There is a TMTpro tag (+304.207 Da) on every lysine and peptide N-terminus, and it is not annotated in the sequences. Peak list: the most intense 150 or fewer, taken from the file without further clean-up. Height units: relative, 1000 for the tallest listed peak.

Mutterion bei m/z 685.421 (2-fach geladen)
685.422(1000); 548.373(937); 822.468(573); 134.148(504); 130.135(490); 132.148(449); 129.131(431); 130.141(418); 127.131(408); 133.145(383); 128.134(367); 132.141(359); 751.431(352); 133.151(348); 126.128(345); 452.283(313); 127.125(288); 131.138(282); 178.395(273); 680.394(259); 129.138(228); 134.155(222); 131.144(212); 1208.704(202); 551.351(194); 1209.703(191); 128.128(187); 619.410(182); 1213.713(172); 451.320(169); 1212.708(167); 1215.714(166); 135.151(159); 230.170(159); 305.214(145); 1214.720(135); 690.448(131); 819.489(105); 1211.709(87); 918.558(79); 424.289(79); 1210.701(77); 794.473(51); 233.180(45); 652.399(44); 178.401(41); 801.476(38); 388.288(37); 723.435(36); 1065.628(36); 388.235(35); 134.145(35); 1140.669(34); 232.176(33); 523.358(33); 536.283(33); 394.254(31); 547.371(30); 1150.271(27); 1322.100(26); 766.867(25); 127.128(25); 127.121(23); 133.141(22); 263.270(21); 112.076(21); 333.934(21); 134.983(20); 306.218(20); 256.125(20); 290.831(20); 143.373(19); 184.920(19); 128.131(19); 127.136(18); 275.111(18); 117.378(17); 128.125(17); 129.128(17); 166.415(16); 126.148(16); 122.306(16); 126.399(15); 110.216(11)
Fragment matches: reporter (126.128), reporter (127.121), reporter (127.125), reporter (127.128), reporter (127.131), reporter (127.136), reporter (128.125), reporter (128.128), reporter (128.131), reporter (128.134), reporter (129.128), reporter (129.131), reporter (129.138), reporter (130.135), reporter (130.141), reporter (131.138), reporter (131.144), reporter (132.141), reporter (132.148), reporter (133.141), reporter (133.145), reporter (133.151), reporter (134.145), reporter (134.148), reporter (134.155), reporter (135.151), whole tag (305.214), whole tag 13C (306.218), a1 (424.289), y1 (451.320), b1 (452.283), a2 (523.358), y2 (548.373), b2 (551.351), y3 (619.410), a3 (652.399), b3 (680.394), parent^2 (685.422), y4 (690.448), a4 (723.435), b4 (751.431), a5 (794.473), y5-H2O (801.476), y5 (819.489), b5 (822.468), y6 (918.558)
Putative IDs:
  FVEAAPK (very strong)
Matched intensity: 83% | Bond coverage: 6 of 6 | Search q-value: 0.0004 | Species: Saccharomyces cerevisiae | Measured neutral mass: 1368.827 Da

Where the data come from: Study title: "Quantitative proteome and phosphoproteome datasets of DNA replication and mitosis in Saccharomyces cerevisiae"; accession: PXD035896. The sample derives from Saccharomyces cerevisiae. Sample conditions: strain: W303; material: cells; genotype: wild type; medium: YEPD (yeast extract, peptone, glucose); method: TMT isobaric labelling. The protease used was trypsin. Spectra were acquired by HCD fragmentation.